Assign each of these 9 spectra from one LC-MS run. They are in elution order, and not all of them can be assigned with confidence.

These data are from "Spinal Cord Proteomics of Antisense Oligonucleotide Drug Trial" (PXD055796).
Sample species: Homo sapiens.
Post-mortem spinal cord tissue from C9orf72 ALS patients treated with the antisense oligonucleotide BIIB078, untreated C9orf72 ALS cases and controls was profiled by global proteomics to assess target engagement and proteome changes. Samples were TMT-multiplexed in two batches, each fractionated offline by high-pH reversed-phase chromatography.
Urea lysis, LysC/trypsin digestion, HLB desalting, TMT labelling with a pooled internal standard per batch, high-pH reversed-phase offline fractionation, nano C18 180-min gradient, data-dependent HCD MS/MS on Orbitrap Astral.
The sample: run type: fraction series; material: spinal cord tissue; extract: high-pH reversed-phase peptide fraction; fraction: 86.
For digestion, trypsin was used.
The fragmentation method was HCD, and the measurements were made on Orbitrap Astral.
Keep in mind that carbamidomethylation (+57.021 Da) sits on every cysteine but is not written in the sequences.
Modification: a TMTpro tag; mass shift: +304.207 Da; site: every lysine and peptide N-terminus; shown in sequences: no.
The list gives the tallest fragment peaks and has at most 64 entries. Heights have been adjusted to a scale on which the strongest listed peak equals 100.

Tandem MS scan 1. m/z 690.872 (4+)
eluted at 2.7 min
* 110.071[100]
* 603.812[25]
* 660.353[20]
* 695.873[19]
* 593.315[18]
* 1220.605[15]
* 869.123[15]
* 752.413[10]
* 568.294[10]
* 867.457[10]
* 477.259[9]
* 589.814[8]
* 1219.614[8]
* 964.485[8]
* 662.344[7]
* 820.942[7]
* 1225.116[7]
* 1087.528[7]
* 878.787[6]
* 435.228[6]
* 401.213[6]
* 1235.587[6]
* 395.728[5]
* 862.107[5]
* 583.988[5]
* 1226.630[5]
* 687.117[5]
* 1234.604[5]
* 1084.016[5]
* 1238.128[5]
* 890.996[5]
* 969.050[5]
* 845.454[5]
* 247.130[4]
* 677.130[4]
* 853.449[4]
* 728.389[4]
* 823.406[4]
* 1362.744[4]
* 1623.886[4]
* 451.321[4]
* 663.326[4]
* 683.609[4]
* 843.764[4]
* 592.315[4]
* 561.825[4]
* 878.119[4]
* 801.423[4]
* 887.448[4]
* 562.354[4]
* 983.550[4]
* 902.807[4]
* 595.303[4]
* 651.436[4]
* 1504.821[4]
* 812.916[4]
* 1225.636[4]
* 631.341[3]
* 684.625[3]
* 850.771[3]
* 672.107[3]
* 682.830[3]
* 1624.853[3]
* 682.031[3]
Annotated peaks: {"110.07": "H immonium", "401.21": "b4-17^2", "451.32": "y1", "568.29": "b7^2", "593.32": "b13^3", "595.30": "b8-17^2", "603.81": "b8^2", "660.35": "b9^2", "695.87": "b10^2", "752.41": "b11^2", "801.42": "b4-17", "820.94": "b12^2", "964.49": "b5-17", "983.55": "y6"}
Candidate peptides: {"RDQNYPGAIAIHHPNVAEK, carrying a sodium ion in place of a proton (+21.982 Da) at an undetermined site": 0.40}

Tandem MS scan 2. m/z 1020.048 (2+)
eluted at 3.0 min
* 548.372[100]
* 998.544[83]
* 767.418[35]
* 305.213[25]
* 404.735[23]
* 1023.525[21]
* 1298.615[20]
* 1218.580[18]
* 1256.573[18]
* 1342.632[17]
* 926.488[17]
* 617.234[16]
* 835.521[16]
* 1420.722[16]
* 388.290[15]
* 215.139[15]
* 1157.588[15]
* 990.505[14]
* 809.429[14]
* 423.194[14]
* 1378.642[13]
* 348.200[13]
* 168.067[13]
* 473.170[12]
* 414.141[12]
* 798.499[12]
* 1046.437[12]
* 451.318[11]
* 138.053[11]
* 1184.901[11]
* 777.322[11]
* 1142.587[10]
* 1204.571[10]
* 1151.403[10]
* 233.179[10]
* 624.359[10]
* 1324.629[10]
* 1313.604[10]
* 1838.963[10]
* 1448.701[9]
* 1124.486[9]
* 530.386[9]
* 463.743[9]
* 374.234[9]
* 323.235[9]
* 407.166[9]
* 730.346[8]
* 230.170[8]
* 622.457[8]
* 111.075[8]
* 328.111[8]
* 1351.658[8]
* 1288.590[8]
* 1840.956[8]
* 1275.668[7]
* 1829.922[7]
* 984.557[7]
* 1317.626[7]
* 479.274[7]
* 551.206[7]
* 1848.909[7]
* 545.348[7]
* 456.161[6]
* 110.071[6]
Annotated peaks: none made
Candidate peptides: unknown

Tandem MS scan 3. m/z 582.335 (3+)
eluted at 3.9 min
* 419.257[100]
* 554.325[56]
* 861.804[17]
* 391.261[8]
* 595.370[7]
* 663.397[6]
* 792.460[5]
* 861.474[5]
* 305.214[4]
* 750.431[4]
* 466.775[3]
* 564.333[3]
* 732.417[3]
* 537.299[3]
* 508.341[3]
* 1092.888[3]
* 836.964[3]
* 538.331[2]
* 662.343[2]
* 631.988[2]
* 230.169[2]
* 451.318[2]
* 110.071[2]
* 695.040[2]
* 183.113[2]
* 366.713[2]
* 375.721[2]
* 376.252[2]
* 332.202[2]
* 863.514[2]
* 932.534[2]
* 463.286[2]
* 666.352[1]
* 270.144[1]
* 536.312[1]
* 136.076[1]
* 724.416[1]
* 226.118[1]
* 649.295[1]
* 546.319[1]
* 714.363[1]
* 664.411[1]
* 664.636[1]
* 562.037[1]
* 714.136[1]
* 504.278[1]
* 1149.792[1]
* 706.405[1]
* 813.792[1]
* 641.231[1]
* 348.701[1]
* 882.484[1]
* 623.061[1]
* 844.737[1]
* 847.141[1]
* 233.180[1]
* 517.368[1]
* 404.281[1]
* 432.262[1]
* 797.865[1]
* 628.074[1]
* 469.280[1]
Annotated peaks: {"305.21": "whole tag", "376.25": "b1", "451.32": "y1", "463.29": "b2", "508.34": "y2", "546.32": "b3-18", "564.33": "b3", "595.37": "y3", "663.40": "b4", "706.41": "y4-18", "724.42": "y4", "732.42": "b5-18", "750.43": "b5", "863.51": "b6", "882.48": "y6", "932.53": "b7-18"}
Candidate peptides: {"ASTVSLSAESGK": 0.90}
Modified residues: only the fixed ones
Chemical formula: C62[13C]14H131N15[15N]4O26
Calculated monoisotopic mass: 1743.9864 Da
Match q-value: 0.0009
Organism: Homo sapiens

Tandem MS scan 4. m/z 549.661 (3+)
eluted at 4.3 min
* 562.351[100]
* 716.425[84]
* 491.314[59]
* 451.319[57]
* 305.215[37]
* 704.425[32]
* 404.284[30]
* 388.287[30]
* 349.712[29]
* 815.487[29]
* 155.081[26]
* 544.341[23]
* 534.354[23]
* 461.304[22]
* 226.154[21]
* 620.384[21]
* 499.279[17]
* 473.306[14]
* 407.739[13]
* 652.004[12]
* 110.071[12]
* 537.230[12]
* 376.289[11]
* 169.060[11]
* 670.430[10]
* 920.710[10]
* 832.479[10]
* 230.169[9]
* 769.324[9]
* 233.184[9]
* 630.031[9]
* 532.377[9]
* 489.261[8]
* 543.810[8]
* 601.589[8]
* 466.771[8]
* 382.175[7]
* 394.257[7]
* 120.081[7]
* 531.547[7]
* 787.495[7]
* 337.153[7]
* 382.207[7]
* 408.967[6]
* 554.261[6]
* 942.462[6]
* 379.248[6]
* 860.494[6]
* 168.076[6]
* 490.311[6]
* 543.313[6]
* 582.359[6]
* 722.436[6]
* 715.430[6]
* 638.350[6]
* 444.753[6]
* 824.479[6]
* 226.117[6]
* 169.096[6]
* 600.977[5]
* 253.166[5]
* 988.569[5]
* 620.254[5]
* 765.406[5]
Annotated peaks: {"155.08": "internal PG", "169.10": "internal AP", "226.12": "internal APG", "305.22": "whole tag", "376.29": "a1", "382.21": "internal PGVQ", "404.28": "b1", "407.74": "y5-18^2", "451.32": "y1", "473.31": "b2-18", "491.31": "b2", "532.38": "y2-18", "534.35": "a3", "543.31": "y8^2", "544.34": "b3-18", "562.35": "b3", "704.43": "y4", "716.43": "b5", "787.50": "a6", "815.49": "b6", "832.48": "y5", "988.57": "y7"}
Candidate peptides: {"VSAPGVQGD(-18.01)VK": 0.70}

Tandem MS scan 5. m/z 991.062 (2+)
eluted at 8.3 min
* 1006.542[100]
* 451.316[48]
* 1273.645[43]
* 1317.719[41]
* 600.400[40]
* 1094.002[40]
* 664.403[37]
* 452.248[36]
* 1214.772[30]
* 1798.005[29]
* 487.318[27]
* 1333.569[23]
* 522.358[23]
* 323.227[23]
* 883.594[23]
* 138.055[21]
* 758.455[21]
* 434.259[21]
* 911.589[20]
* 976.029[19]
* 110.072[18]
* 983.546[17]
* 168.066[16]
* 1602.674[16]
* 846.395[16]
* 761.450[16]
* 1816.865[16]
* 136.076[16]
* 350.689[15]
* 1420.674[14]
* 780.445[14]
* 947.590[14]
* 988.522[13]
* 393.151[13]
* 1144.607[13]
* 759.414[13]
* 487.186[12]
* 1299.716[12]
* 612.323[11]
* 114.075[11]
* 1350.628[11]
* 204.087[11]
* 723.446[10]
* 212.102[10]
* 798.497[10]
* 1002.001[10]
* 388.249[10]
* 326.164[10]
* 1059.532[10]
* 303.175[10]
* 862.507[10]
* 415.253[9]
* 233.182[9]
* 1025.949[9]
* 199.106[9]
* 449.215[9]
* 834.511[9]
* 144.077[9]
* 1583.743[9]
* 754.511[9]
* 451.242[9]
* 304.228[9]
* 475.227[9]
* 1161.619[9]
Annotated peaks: {"451.32": "y1", "452.25": "b1", "487.32": "b2-64", "522.36": "y2", "664.40": "b3", "761.45": "b4", "780.45": "y4", "834.51": "a5", "862.51": "b5", "911.59": "b6-64", "988.52": "y6-18", "1006.54": "y6", "1299.72": "y9-18", "1317.72": "y9"}
Candidate peptides: {"M(+15.99)VLPTIPEEEAK": 0.99}
Modified residues: oxidation on M1
Chemical formula: C76[13C]14H151N15[15N]4O27S
Calculated monoisotopic mass: 1980.1099 Da
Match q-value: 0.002
Organism: Homo sapiens

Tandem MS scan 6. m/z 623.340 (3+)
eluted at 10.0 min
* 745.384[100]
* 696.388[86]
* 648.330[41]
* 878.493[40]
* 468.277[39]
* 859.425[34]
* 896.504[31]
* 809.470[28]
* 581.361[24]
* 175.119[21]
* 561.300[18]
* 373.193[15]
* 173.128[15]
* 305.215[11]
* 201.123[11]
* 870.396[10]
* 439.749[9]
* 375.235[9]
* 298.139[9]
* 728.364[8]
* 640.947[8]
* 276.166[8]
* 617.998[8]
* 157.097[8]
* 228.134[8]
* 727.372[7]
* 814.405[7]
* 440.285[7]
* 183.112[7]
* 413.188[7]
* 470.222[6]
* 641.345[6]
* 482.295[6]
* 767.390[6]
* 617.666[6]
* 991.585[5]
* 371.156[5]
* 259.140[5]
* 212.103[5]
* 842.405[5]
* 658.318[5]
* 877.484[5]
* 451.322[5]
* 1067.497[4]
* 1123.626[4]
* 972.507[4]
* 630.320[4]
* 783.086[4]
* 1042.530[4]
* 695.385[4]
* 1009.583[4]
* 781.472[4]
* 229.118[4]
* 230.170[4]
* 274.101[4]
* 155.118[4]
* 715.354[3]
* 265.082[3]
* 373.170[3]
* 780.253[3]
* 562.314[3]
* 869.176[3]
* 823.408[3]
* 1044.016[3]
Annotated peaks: {"173.13": "internal LS-28", "175.12": "y1", "183.11": "internal LS-18", "201.12": "internal LS", "212.10": "internal NP", "228.13": "internal LN", "229.12": "internal LD", "259.14": "y2-17", "274.10": "internal SGE", "276.17": "y2", "305.22": "whole tag", "371.16": "internal PSGE", "373.17": "internal SGEV", "373.19": "y7^2", "375.24": "y3", "440.29": "a1", "468.28": "b1", "470.22": "internal PSGEV", "561.30": "y5", "581.36": "b2", "617.67": "parent-17^3", "618.00": "parent-17^3+i", "630.32": "y6-18", "648.33": "y6", "696.39": "b3", "727.37": "y7-18", "745.38": "y7", "781.47": "a4", "809.47": "b4", "842.41": "y8-17", "859.43": "y8", "878.49": "b5-18", "896.50": "b5", "972.51": "y9", "991.59": "b6-18", "1009.58": "b6", "1123.63": "b7"}
Candidate peptides: {"YLDLSLNPSGEVTR": 0.99}
Modified residues: only the fixed ones
Chemical formula: C76[13C]7H135N19[15N]2O27
Calculated monoisotopic mass: 1867.0012 Da
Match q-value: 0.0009
Organism: Homo sapiens

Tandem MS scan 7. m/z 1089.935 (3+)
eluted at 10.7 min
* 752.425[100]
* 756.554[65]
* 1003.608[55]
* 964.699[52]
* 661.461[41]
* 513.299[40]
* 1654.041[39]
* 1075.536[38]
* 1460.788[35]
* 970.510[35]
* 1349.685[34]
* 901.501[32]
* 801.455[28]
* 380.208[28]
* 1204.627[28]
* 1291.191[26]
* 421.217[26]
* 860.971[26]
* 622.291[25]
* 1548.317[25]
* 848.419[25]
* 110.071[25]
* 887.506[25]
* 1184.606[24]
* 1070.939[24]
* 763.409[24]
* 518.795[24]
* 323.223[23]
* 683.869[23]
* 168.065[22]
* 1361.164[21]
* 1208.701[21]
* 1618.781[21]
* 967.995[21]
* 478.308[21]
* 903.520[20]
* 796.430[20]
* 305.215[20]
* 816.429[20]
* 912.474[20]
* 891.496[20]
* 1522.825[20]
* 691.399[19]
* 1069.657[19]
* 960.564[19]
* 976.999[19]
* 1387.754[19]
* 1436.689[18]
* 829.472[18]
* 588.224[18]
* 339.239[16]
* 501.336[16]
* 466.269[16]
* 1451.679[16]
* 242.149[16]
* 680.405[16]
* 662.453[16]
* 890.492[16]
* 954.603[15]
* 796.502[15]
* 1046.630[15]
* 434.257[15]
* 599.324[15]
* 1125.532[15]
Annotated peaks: {"110.07": "H immonium", "305.22": "whole tag", "434.26": "b1", "661.46": "y3", "683.87": "b9^2", "816.43": "b12-18^2", "829.47": "b5", "1075.54": "b18^2"}
Candidate peptides: {"ELPGQTLHWGPEATEAAGRGLQPLK at M+3": 0.25, "ELPGQTLHWGPEATEAAGRGLQ(+0.98)PLK at M+2": 0.15}

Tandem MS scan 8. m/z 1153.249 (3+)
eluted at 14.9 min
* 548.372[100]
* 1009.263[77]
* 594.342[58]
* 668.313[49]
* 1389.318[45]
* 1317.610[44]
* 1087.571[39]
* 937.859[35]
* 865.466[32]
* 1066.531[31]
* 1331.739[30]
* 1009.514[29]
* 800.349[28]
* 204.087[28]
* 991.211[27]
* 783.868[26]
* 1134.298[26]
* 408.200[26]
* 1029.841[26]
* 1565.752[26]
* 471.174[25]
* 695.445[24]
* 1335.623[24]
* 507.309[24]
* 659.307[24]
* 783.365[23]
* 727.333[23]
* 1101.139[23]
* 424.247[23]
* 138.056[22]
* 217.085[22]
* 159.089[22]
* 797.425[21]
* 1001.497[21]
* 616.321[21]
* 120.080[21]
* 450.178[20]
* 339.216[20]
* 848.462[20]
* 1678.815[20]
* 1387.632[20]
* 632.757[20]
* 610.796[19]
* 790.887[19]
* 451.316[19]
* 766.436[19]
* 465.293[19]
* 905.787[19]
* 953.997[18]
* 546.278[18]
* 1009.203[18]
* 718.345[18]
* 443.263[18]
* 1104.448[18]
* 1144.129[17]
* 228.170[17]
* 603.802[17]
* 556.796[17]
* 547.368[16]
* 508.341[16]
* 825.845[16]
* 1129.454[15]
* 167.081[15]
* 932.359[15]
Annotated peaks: {"120.08": "F immonium", "451.32": "y1", "471.17": "internal PEED", "507.31": "b2", "548.37": "y2", "594.34": "b3", "695.45": "y3", "865.47": "b6", "1087.57": "y6", "1317.61": "b10-18", "1335.62": "b10", "1678.82": "b13"}
Candidate peptides: {"TTSPSSPEEDVMLGSLTFSVDYNFPK at M+1": 0.90}
Modified residues: only the fixed ones
Chemical formula: C142[13C]14H240N30[15N]4O51S
Calculated monoisotopic mass: 3455.7303 Da
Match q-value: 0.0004
Organism: Homo sapiens

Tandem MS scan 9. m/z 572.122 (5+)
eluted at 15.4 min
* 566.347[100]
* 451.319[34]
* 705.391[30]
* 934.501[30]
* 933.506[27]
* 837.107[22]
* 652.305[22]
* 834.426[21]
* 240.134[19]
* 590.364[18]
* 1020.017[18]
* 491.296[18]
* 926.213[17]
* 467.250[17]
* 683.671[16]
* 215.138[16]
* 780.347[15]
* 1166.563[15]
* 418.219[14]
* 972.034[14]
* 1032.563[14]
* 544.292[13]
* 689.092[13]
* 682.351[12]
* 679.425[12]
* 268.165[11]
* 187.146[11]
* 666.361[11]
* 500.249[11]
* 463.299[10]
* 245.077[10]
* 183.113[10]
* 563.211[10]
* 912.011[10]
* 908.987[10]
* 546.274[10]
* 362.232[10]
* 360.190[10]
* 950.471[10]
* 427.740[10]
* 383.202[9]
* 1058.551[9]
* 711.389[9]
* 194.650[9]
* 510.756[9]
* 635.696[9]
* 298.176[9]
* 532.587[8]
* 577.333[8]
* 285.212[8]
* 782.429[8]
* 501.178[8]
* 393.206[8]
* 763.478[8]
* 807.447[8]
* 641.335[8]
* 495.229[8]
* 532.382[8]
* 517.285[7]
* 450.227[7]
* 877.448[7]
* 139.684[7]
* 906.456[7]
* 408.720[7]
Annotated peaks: {"240.13": "internal PAA", "268.17": "internal VPA", "360.19": "internal PYV", "451.32": "y1", "463.30": "a1", "491.30": "b1", "500.25": "internal PAAPY", "566.35": "y2", "590.36": "b2", "679.43": "y3", "705.39": "b3", "834.43": "b4", "912.01": "y14^2", "933.51": "b5", "934.50": "b5+i", "1032.56": "b6"}
Candidate peptides: {"WVDEVVPAAPYVTTLETLDK at M+2": 0.90}
Modified residues: only the fixed ones
Chemical formula: C120[13C]14H210N24[15N]4O39
Calculated monoisotopic mass: 2853.5661 Da
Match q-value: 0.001
Organism: Homo sapiens